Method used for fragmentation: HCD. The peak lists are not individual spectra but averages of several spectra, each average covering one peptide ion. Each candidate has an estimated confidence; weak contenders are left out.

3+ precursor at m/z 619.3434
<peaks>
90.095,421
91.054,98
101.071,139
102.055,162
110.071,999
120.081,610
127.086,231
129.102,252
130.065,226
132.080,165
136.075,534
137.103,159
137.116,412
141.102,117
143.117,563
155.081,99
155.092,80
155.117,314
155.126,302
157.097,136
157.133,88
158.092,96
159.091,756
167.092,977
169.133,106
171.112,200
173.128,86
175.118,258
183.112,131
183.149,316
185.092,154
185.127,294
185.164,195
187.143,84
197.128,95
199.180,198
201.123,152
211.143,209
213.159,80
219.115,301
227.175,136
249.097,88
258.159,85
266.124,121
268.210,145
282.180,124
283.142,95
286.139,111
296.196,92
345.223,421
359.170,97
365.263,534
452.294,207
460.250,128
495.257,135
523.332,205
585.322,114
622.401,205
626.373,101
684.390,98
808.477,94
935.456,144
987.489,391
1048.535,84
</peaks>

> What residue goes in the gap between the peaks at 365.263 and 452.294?
Observed 87.031, residue mass 87.032, matched to serine (S).

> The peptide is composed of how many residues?
The peptide has 17 residues.

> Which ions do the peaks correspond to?
y1 +K[Label:13C(6)15N(2)]	155.126
y2 +L	268.210
y3 +P	365.263
y4 +S	452.294
y5 +A	523.332
y6 +V	622.401
y7 +W	808.477
b2 +GL	171.112
b9	935.456
b10 +L	1048.535
y1-H2O	137.116
a2	143.117
imm(Q)	101.071
imm(E)	102.055
imm(H)	110.071
imm(W)	159.091

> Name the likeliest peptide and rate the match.
GLIAEHQGELWVASPLK[Label:13C(6)15N(2)]
Confidence: high